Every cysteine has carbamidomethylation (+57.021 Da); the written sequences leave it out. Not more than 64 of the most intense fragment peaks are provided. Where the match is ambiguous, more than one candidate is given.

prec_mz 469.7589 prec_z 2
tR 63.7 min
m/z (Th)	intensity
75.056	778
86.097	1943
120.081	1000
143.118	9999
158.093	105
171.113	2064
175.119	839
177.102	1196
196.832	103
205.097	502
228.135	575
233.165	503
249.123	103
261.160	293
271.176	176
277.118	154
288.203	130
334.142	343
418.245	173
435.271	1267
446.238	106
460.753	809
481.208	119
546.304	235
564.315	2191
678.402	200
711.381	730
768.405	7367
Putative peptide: GIGFEFLR (0.99)
Precursor mass error: +1.2 ppm | Matched intensity: 97% | Cleavages seen: 6 of 7 | Protein match: Short chain dehydrogenase (SMACR_01191, A0A8S8ZXZ9) | Position in protein: 12-19 | Measured neutral mass: 937.503 Da
Annotated peaks:
86.097: Imm-L/I
120.081: Imm-F
143.118: a(2)
158.093: y(1)-NH3
171.113: b(2)
175.119: y(1)
177.102: internal GF-CO
205.097: internal GF
228.135: b(3)
233.165: internal FL-CO
249.123: internal FE-CO
261.160: internal FL
271.176: y(2)-NH3
277.118: internal FE
288.203: y(2)
334.142: internal GFE
418.245: y(3)-NH3
435.271: y(3)
460.753: prec-H2O 2+
481.208: internal GFEF
546.304: y(4)-H2O
564.315: y(4)
711.381: y(5)
768.405: y(6)

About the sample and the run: Species sampled: Sordaria macrospora. Recorded for this sample: strain: R19027 (wild type); genotype: wild type; genome: PRJNA391581; material: mycelium; time: 7 days; medium: BMM liquid medium; method: trypsin digestion, pH 8. The proteins were cleaved with trypsin.